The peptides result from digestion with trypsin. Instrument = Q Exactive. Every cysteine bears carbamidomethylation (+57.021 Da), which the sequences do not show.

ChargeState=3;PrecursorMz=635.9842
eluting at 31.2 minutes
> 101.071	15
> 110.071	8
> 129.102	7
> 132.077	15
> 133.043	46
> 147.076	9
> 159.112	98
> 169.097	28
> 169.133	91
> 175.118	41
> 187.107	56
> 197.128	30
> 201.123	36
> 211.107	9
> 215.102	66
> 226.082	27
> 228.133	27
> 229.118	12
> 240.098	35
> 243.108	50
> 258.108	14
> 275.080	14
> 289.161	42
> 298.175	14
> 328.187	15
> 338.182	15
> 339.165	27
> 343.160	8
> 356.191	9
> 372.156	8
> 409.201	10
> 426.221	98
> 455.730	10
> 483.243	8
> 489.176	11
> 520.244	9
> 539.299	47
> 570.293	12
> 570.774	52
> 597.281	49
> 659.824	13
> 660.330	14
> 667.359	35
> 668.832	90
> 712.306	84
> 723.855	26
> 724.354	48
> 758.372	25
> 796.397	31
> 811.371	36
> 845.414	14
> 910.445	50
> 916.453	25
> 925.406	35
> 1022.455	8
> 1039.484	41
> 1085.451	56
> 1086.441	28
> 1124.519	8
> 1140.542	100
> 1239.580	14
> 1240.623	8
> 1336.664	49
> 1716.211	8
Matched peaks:
* 101.071 = imm. Q
* 110.071 = imm. H
* 169.133 = PV-CO internal
* 175.118 = y_1
* 187.107 = a_2
* 197.128 = PV internal
* 201.123 = VT internal
* 215.102 = b_2
* 228.133 = LN internal
* 229.118 = DL internal
* 240.098 = EQ-H2O internal
* 243.108 = NQ internal
* 258.108 = EQ internal
* 289.161 = y_2
* 298.175 = PVT internal
* 328.187 = b_3
* 343.160 = DLN internal
* 356.191 = LNQ internal
* 409.201 = y_3-NH3
* 426.221 = y_3
* 455.730 = y_7++
* 520.244 = y_8++
* 539.299 = y_4
* 570.293 = b_5
* 570.774 = y_9++
* 659.824 = y_11-H2O++
* 660.330 = y_11-NH3++
* 667.359 = y_5
* 668.832 = y_11++
* 723.855 = y_12-H2O++
* 724.354 = y_12-NH3++
* 796.397 = y_6
* 910.445 = y_7
* 1022.455 = y_8-NH3
* 1039.484 = y_8
* 1140.542 = y_9
* 1239.580 = b_11
* 1336.664 = y_11
Candidate: VDLNQPVTENEQIHNR
How sure: confident
Other candidates: none
Modified residues: none
Elemental formula: C79H128N26O29
Calculated monoisotopic mass: 1904.9341 Da
Precursor error: -1.7 ppm
Explained intensity: 65%
Precursor neutral mass: 1904.931 Da